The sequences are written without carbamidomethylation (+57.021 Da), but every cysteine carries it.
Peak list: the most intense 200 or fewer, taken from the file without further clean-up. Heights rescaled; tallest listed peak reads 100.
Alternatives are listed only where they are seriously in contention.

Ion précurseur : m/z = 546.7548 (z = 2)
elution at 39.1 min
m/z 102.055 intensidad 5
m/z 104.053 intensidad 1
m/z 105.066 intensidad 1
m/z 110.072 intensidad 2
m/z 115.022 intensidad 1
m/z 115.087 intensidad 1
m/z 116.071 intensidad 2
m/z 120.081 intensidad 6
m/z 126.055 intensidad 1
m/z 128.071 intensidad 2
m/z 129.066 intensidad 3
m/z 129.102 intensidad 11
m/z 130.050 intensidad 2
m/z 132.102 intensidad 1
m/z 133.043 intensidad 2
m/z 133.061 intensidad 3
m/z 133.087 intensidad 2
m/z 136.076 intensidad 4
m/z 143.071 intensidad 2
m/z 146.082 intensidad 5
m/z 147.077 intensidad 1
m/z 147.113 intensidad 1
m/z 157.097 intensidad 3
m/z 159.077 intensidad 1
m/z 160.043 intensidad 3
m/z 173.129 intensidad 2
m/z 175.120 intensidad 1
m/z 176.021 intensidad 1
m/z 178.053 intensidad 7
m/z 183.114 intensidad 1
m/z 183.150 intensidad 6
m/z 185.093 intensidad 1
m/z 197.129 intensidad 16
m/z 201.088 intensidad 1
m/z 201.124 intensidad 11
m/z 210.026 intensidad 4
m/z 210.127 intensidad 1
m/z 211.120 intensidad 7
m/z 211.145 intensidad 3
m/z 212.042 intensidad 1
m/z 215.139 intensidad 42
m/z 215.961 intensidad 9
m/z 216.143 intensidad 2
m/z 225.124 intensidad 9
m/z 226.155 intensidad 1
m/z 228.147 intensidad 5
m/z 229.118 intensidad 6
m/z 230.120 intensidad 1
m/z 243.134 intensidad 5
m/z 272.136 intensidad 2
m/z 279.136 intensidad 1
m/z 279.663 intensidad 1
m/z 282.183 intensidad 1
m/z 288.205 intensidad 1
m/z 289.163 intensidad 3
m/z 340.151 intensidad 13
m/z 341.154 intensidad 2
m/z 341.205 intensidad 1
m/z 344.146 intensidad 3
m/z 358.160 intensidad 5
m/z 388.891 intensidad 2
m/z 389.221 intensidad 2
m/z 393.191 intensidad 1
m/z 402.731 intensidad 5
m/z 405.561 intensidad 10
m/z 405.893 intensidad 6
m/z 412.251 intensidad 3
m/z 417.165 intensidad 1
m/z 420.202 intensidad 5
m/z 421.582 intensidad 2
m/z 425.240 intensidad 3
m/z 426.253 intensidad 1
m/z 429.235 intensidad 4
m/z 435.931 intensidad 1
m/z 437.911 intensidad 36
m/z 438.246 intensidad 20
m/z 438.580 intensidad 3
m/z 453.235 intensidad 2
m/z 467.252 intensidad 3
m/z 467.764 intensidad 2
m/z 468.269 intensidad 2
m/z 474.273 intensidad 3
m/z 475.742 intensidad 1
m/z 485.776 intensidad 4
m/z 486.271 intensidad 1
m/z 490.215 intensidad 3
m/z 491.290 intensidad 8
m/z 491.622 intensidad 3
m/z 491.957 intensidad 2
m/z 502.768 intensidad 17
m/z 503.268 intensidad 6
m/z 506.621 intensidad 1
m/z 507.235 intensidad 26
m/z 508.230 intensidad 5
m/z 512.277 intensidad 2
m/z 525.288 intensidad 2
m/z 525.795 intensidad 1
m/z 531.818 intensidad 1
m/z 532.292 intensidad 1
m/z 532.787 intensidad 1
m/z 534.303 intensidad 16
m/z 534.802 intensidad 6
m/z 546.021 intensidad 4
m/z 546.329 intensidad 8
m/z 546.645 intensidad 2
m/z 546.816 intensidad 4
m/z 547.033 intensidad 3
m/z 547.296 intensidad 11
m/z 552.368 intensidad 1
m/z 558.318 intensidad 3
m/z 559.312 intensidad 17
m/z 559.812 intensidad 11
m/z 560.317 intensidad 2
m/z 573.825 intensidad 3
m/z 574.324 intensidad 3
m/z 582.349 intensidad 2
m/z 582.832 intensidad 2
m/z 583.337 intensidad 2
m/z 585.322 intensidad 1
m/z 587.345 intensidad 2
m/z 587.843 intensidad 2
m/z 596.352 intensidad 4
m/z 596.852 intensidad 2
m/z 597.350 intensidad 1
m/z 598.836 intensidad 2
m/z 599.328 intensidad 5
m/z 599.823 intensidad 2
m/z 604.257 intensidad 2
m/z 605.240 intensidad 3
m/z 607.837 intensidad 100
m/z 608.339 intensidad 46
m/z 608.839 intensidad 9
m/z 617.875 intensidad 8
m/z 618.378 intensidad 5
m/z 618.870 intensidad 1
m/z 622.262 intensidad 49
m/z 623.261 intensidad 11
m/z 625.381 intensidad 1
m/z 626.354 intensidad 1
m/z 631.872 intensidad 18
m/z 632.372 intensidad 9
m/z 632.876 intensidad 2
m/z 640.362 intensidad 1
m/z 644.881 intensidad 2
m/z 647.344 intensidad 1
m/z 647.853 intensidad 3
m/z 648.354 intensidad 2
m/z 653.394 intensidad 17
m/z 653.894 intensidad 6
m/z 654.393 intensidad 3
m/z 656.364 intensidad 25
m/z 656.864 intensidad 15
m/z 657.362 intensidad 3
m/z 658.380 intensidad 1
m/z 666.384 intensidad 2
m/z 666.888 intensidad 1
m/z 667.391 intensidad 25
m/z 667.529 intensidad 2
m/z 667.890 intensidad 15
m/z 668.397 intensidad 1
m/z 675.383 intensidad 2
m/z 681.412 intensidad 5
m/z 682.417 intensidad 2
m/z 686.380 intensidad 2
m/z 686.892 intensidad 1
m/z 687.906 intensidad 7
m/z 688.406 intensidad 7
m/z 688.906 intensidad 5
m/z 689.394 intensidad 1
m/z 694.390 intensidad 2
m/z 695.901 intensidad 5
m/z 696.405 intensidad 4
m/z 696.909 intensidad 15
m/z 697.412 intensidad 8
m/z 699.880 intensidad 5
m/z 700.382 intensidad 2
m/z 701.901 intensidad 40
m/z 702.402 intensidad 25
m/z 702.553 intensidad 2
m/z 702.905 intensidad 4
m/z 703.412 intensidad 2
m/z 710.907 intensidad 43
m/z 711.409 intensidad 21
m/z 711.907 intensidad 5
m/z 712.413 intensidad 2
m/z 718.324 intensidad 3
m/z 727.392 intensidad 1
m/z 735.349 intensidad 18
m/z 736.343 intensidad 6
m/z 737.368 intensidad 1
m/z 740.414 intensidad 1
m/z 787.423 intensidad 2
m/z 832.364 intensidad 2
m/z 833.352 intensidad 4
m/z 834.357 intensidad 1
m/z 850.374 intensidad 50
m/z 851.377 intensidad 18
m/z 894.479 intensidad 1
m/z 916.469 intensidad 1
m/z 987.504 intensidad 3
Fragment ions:
133.061,y1 +N
289.163,y2 +R
420.202,y3 +M
507.235,y4 +S
622.262,y5 +D
735.349,y6 +L
850.374,y7 +D
243.134,b2 +EI
358.160,b3 +D
272.136,y2-NH3
604.257,y5-H2O
605.240,y5-NH3
718.324,y6-NH3
832.364,y7-H2O
833.352,y7-NH3
225.124,b2-H2O
340.151,b3-H2O
453.235,b4-H2O
102.055,a1
215.139,a2
344.146,DLD internal
104.053,M immonium
216.143,a2 13C
341.154,b3-H2O 13C
623.261,y5 13C
834.357,y7-NH3 13C
851.377,y7 13C
Best candidate: EIDLDSMRN
How sure: 0.99
Also possible: none
PTMs: none; Intensity explained: 22%; Bond coverage: 7 of 8; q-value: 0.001; Species: Homo sapiens; Stretches of unproven order: E1-I2

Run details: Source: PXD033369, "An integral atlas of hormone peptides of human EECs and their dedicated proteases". The material is from Homo sapiens. The workflow contained no protease digestion step. Instrument = Orbitrap Exploris 480.